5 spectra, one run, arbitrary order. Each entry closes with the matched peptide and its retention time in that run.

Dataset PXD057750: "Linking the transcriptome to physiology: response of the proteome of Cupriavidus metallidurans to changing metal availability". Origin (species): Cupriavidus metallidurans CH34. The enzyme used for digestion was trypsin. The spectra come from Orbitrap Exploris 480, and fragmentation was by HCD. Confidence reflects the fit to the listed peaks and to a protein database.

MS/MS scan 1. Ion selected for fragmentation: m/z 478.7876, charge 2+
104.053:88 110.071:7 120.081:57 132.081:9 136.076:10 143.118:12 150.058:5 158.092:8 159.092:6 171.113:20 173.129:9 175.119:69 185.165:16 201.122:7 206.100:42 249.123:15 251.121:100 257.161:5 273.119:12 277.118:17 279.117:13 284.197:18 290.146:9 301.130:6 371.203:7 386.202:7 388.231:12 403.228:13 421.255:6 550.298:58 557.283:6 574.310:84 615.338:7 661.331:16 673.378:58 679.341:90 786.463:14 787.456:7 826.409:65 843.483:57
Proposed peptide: LGLVWNVR - confident, 99%
Annotated peaks: 574.310 is y4 | 175.119 is y1 | 673.378 is y5 | 843.483 is y7 | 171.113 is b2 | 284.197 is b3 | 786.463 is y6 | 143.118 is a2 | 388.231 is y3 | 158.092 is y1-17 | 371.203 is y3-17 | 159.092 is immonium W | 557.283 is y4-17 | 257.161 is y2-17
Another precursor seems to contribute: MFEFLDR, charge 2, m/z 479.23; its peaks: 279.117 is b2 | 290.146 is y2 | 403.228 is y3 | 550.298 is y4 | 679.341 is y5 | 826.409 is y6
RT: 92.1 min

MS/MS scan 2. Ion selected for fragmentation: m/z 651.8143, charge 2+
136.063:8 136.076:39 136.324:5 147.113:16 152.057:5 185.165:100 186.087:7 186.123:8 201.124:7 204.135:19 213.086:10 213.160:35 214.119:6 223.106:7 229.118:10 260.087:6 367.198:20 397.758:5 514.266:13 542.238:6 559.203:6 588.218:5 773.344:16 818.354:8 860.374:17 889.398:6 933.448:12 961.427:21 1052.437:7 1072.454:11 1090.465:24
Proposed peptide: IVETSSGDFYGK - confident, 99%
Annotated peaks: 185.165 is a2 | 136.076 is immonium Y | 213.160 is b2 | 1090.465 is y10 | 961.427 is y9 | 367.198 is y3 | 204.135 is y2 | 860.374 is y8 | 147.113 is y1 | 773.344 is y7 | 514.266 is y4 | 1072.454 is y10-18 | 229.118 is internal VE | 186.123 is y2-18 | 201.124 is internal VE-28 | 260.087 is internal SGD
RT: 41.3 min

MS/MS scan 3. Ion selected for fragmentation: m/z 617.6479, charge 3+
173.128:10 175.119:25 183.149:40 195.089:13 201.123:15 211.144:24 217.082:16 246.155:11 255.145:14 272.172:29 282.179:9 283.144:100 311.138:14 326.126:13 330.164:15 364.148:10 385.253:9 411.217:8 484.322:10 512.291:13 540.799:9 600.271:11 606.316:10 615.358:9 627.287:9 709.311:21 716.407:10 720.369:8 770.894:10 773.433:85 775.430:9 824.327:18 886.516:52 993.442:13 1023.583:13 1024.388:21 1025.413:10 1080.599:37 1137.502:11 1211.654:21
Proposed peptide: YFTDIMGHLGTMVIPR - confident, 99%
Annotated peaks: 283.144 is a2 | 773.433 is y7 | 886.516 is y8 | 183.149 is internal IP-28 | 1080.599 is y10 | 272.172 is y2 | 175.119 is y1 | 211.144 is internal IP | 1211.654 is y11 | 217.082 is internal TD | 330.164 is internal TDI | 311.138 is b2 | 255.145 is y2-17 | 326.126 is internal MGH | 512.291 is y9^2 | 195.089 is internal GH | 1023.583 is y9 | 770.894 is y14^2 | 364.148 is internal FTD | 716.407 is y6 | 484.322 is y4 | 606.316 is y11^2 | 385.253 is y3 | 615.358 is y5 | 540.799 is y10^2 | 720.369 is y13^2
RT: 132.6 min

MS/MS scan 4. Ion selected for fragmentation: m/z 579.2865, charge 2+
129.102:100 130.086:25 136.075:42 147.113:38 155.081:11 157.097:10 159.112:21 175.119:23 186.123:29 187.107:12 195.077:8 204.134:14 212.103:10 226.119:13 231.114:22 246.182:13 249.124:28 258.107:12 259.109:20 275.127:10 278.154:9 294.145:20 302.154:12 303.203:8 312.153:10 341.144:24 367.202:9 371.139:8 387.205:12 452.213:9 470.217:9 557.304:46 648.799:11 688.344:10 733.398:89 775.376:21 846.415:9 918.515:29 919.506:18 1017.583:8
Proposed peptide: (pyro)-QTVASMPGVER - confident, 99%
Annotated peaks: 557.304 is y5 | 175.119 is y1 | 775.376 is y7 | 294.145 is b3-18 | 688.344 is y6 | 312.153 is b3 | 452.213 is b5-18 | 846.415 is y8 | 195.077 is b2-18
RT: 63.9 min

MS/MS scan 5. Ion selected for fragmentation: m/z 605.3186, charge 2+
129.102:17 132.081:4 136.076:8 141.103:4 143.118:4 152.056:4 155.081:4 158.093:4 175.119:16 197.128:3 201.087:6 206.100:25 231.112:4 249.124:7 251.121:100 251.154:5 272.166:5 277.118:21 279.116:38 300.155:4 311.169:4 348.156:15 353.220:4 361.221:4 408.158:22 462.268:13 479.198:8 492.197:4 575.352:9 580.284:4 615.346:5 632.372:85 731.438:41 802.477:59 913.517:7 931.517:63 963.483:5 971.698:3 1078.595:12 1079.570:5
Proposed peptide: MFEAVGLTVSR - confident, 99%
Annotated peaks: 251.121 is a2 | 632.372 is y6 | 931.517 is y9 | 802.477 is y8 | 731.438 is y7 | 279.116 is b2 | 408.158 is b3 | 277.118 is internal FE | 175.119 is y1 | 348.156 is internal FEA | 462.268 is y4 | 1078.595 is y10 | 575.352 is y5 | 479.198 is b4 | 249.124 is internal FE-28 | 913.517 is y9-18 | 201.087 is internal EA | 615.346 is y6-17 | 300.155 is internal EAV | 158.093 is y1-17 | 361.221 is y3
RT: 82.7 min